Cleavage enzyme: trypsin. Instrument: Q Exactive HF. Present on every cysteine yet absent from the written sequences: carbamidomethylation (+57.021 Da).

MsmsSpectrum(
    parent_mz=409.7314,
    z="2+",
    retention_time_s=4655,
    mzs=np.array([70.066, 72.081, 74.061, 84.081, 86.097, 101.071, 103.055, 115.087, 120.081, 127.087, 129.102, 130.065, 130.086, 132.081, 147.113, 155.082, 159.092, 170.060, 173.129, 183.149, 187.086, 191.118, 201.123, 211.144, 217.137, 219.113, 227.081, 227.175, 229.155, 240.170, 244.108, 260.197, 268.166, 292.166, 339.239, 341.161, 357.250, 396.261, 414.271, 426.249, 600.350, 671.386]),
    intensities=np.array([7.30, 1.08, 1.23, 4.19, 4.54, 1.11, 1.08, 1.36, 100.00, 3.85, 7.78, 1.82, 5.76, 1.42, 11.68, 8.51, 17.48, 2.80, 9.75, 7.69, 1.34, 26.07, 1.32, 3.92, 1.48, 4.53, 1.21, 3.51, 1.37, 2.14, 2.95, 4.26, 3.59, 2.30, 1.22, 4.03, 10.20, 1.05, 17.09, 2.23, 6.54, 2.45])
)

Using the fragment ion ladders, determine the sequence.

Taking the precursor at m/z 409.7314 with its charge of 2+, we get a neutral mass of 817.448 Da.

y ladder (C-terminus first), start = water + proton (19.018):
y1 147.113: +128.095 = K
y2 260.197: +113.084 = L/I
y3 357.250: +97.053 = P
y4 414.271: +57.021 = G
y5 600.350: +186.079 = W
y6 671.386: +71.036 = A
Final y -> MH+: 147.07 = F

Spectrum assigned to FAWGPLK (calc. 817.449 Da). Telling L from I takes more than these masses.

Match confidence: 0.99
Peaks accounted for:
immonium F: 120.081
a2+: 191.118
immonium W: 159.092
y4+: 414.271
y1+: 147.113
y3+: 357.250
internal GP: 155.082
y1-H2O+: 129.102
internal PL-CO: 183.149
immonium P: 70.066
y5+: 600.350
y1-NH3+: 130.086
immonium L/I: 86.097
b2+: 219.113
y2+: 260.197
immonium K-NH3: 84.081
internal WGP: 341.161
internal PL: 211.144
internal GP-CO: 127.087
internal GPL: 268.166
internal WG: 244.108
y6+: 671.386
y5-NH3++: 292.166
y3-H2O+: 339.239
y4-H2O+: 396.261